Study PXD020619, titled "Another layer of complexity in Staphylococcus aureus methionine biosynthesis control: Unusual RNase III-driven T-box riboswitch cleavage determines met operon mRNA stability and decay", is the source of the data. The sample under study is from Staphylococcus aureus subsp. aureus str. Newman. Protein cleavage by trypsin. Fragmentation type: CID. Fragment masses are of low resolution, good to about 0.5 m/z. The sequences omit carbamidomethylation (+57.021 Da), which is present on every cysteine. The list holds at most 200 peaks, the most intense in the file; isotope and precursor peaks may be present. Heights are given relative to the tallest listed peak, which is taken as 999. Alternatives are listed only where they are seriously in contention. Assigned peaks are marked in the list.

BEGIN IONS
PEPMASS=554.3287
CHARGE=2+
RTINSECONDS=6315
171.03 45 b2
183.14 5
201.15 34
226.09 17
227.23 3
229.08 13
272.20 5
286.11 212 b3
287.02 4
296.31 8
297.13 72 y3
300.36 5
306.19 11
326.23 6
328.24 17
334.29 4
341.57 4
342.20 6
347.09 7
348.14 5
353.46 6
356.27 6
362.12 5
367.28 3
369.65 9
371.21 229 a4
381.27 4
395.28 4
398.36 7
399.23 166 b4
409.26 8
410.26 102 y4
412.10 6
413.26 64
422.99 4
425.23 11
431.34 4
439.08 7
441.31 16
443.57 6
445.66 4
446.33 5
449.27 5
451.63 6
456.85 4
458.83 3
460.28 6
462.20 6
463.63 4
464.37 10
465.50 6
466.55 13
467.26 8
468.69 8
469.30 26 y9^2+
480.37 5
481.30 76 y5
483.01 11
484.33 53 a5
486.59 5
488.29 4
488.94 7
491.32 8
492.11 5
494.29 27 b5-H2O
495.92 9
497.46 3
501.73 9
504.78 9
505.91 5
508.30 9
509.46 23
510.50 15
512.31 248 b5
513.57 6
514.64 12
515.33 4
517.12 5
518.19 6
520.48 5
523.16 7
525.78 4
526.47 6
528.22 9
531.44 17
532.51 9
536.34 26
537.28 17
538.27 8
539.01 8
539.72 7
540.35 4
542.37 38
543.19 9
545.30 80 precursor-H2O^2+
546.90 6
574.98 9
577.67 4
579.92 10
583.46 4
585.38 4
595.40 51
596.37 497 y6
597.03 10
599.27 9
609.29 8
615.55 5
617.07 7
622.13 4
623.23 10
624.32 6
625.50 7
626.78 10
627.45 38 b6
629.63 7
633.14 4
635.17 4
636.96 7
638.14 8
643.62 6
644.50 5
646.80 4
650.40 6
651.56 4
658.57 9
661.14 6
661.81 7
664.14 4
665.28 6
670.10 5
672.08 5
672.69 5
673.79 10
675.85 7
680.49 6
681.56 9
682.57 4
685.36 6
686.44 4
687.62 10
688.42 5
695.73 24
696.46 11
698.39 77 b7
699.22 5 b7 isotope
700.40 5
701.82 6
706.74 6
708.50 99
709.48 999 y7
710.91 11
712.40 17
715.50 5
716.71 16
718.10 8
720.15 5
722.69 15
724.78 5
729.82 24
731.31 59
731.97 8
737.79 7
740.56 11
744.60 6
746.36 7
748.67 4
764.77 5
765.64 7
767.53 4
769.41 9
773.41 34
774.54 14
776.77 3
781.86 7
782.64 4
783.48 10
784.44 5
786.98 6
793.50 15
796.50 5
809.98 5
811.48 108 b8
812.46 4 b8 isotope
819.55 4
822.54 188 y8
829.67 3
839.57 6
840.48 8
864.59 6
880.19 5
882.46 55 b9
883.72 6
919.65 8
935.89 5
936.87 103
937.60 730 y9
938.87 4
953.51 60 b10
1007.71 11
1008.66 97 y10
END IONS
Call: VADILDAIAAK(+8.01) (confidence 0.99)
Modifications: a heavy SILAC label on K11
Matched intensity: 71%
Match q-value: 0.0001
Precursor neutral mass: 1106.643 Da